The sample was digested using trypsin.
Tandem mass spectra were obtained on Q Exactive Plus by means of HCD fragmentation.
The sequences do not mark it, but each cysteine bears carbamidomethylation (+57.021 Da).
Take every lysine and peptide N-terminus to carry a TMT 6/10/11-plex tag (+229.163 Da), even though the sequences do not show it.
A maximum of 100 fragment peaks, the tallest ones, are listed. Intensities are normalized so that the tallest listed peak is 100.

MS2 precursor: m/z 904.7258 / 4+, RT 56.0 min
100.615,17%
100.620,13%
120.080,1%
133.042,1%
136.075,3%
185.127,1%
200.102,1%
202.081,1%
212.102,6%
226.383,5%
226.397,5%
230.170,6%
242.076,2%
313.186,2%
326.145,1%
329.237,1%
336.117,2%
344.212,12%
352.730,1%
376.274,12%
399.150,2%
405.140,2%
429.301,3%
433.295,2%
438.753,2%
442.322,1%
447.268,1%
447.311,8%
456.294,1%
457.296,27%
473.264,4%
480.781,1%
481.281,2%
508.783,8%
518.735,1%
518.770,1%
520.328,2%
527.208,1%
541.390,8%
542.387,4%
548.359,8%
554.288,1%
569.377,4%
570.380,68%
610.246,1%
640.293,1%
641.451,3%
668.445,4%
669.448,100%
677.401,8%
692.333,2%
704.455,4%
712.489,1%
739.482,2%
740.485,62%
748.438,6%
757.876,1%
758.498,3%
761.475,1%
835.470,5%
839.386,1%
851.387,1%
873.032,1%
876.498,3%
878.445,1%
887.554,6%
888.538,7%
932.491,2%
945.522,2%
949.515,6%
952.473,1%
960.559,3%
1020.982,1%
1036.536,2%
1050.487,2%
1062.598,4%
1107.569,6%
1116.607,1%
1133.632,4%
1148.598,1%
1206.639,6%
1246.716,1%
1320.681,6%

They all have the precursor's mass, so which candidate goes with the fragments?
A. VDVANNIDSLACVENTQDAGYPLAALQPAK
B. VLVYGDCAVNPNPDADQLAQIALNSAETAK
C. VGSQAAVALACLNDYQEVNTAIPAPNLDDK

B

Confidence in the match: confident, 99%
Fragment matches: 376.274 y1 | 541.390 b3 | 548.359 y3 | 677.401 y4 | 447.311 y2 | 1206.639 b9 | 1107.569 b8 | 748.438 y5 | 949.515 y7 | 1320.681 b10 | 230.170 cleaved tag | 835.470 y6 | 1133.632 y9 | 704.455 b4 | 1062.598 y8 | 429.301 y2-H2O | 136.075 immonium Y | 876.498 b6 | 1036.536 b7 | 932.491 y7-NH3 | 442.322 b2 | 133.042 immonium C(cam) | 1246.716 y10 | 329.237 b1 | 761.475 b5 | 1148.598 y20(2+) | 1116.607 y9-NH3